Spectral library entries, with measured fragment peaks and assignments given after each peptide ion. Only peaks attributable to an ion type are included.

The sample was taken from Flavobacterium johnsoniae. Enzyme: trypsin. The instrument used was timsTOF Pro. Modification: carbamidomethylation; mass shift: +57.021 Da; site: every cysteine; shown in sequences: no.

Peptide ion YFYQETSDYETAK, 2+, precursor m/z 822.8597
283.1430;0.417 <a2>
311.1380;0.149 <b2>
456.1830;0.038 <b3-H2O>
474.2100;0.106 <b3>
522.2310;0.054 <y9^2>
594.2870;0.044 <y5-NH3>
602.2630;0.050 <b4>
611.3030;0.116 <y5>
731.3000;0.127 <b5>
813.3530;0.097 <y7>
832.3370;0.037 <b6>
914.4110;0.372 <y8>
1025.4240;0.062 <y9-H2O>
1043.4490;0.534 <y9>
1154.4860;0.096 <y10-NH3>
1171.5090;0.374 <y10>
1317.5291;0.156 <y11-NH3>
1334.5720;1.000 <y11>
Estimated probability: 99%

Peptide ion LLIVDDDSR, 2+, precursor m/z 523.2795
227.1710;0.013 <b2>
262.1520;0.078 <y2>
340.2590;0.019 <b3>
353.6520;0.013 <y6^2>
359.1730;0.017 <y3-H2O>
377.1740;0.016 <y3>
439.3250;0.013 <b4>
474.1990;0.016 <y4-H2O>
492.2100;0.178 <y4>
589.2140;0.031 <y5-H2O>
607.2300;0.487 <y5>
688.3000;0.013 <y6-H2O>
706.3000;0.903 <y6>
801.3730;0.036 <y7-H2O>
819.3860;1.000 <y7>
932.4660;0.118 <y8>
Estimated probability: 99%

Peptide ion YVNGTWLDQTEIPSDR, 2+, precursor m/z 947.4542
377.1820;0.037 <b3>
474.2310;0.591 <y4>
535.2490;0.038 <b5>
587.3100;0.099 <y5>
703.3320;0.020 <b6-H2O>
704.3050;0.083 <b6-NH3>
716.3650;0.057 <y6>
721.3230;0.024 <b6>
722.3320;0.041 <y12-NH3^2>
816.3990;0.073 <y14^2>
834.4150;0.081 <b7>
938.9270;0.126 <parent-NH3^2>
1043.4630;0.020 <y9-NH3>
1060.4940;0.155 <y9>
1173.5690;0.048 <y10>
1307.5990;0.040 <b11>
1359.6350;0.029 <y11>
1420.6460;0.108 <b12>
1893.8990;1.000 <parent>
Estimated probability: 99%

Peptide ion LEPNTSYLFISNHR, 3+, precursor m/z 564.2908
257.1330;0.037 <y4^2>
295.1400;0.057 <internal-PNT-H2O>
313.1530;0.027 <internal-PNT>
387.2070;0.066 <y6^2>
513.2520;0.372 <y4>
608.3280;0.047 <y5-H2O>
619.3080;0.027 <y10^2>
626.3380;0.407 <y5>
676.3320;0.175 <y11^2>
716.3650;0.094 <y12-NH3^2>
773.4080;0.455 <y6>
886.4910;0.270 <y7>
1049.5490;0.069 <y8>
1119.5670;0.027 <y9-NH3>
1136.5880;0.207 <y9>
1219.6300;0.025 <y10-H2O>
1448.7380;1.000 <y12>
Estimated probability: 99%

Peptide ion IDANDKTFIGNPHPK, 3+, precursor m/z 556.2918
269.1260;0.037 <internal-GNP>
478.2770;0.150 <y4>
592.3200;0.055 <y5>
618.3350;0.565 <y11-H2O^2>
649.3410;0.372 <y6>
758.3670;0.122 <b7>
762.4280;0.270 <y7>
905.4420;0.148 <b8>
1120.6219;0.047 <y10-H2O>
1367.7080;0.224 <y12>
1438.7440;0.418 <y13>
1553.7740;1.000 <y14>
Estimated probability: 99%